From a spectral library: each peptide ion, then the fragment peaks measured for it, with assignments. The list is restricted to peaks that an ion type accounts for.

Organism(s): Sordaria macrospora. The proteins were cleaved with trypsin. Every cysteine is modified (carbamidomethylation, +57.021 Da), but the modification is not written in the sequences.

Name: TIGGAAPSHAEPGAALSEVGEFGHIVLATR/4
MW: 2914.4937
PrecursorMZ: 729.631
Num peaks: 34
215.139 29 b2+
217.081 4 int SE
226.118 5 int PGA
254.150 3 b3-H2O+
257.124 3 int GGAA
276.166 4 y2+
297.155 7 int GAAP
347.202 9 y3+
393.188 3 int APSH
405.254 6 y7++
410.238 3 int PGAAL
433.761 3 y8++
460.286 13 y4+
522.229 12 int PSHAE
559.354 22 y5+
672.440 19 y6+
809.504 13 y7+
814.439 4 y15++
866.521 35 y8+
992.480 2 b11+
1013.589 43 y9+
1142.620 14 y10+
1199.650 100 y11+
1223.114 6 y24++
1298.718 44 y12+
1427.757 14 y13+
1514.792 48 y14+
1627.858 4 y15+
1698.913 3 y16+
1924.025 60 y19+
2124.078 7 y21+
2261.161 6 y22+
2445.241 47 y24+
2516.273 13 y25+
Conf.: 0.99

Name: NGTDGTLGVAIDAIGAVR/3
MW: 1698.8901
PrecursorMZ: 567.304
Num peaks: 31
157.133 15 int AI-CO
159.076 2 int GT
172.072 3 b2+
175.119 12 y1+
185.128 9 int AI
201.123 3 int ID-CO
228.133 3 int GVA
229.118 10 int ID
257.159 3 y2-NH3+
273.118 2 b3+
274.185 3 y2+
300.154 12 int AID
345.224 7 y3+
371.192 4 int AIDA
385.216 3 y4-NH3+
402.245 72 y4+
515.329 35 y5+
528.202 4 b6-H2O+
546.215 2 b6+
586.365 47 y6+
641.289 4 b7-H2O+
698.311 16 b8-H2O+
699.299 9 b8-NH3+
701.392 100 y7+
716.318 8 b8+
797.368 17 b9-H2O+
814.479 33 y8+
868.417 10 b10-H2O+
869.399 5 b10-NH3+
885.515 28 y9+
1041.595 10 y11+
Conf.: 0.99

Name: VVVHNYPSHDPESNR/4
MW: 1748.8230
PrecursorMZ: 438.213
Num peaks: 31
136.076 7 imm(Y)
171.149 30 a2+
175.119 4 y1+
199.144 7 b2+
209.140 3 int VH-CO
217.082 2 int ES
237.134 16 int VH
252.109 7 int HN
253.093 7 int HD
301.647 9 y5++
336.203 6 int VVH
340.123 2 int SHD
351.178 6 int VHN
376.194 11 y3+
415.171 4 int HNY
450.247 3 int VVHN
471.207 3 y8++
505.238 8 y4+
514.245 5 int VHNY
517.903 4 y13+++
584.272 3 y5-H2O+
585.264 4 y5-NH3+
601.263 3 y10++
602.290 100 y5+
658.290 7 y11++
717.314 16 y6+
718.307 2 y12-NH3++
726.813 3 y12++
941.405 3 y8+
1038.459 34 y9+
1452.627 20 y12+
Conf.: 0.99

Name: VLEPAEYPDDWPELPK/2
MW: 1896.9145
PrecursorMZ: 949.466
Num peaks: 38
136.076 5 imm(Y)
141.102 9 int PA-CO
147.113 4 y1+
159.092 2 imm(W)
169.097 19 int PA
185.165 43 a2+
201.087 13 int AE
213.160 35 b2+
226.156 5 y2-H2O+
227.103 5 int EP
243.134 5 int LE
244.165 32 y2+
293.112 4 int EY
298.139 44 int EPA
328.114 4 int PDD
340.187 8 int LEP
342.202 5 b3+
357.249 7 y3+
364.151 3 int AEY
427.180 4 int EPAE
461.202 25 int PAEY
514.193 6 int PDDW
583.344 37 y5+
621.296 2 y10-H2O++
639.333 7 b6+
740.288 4 int PDDWPE
769.424 32 y6+
802.395 2 b7+
884.442 9 y7+
999.474 2 y8+
1096.529 100 y9+
1259.593 25 y10+
1371.618 2 y11-NH3+
1388.625 10 y11+
1389.628 10 y11+ isotope
1459.679 5 y12+
1460.682 8 y12+ isotope
1556.728 15 y13+
Conf.: 0.99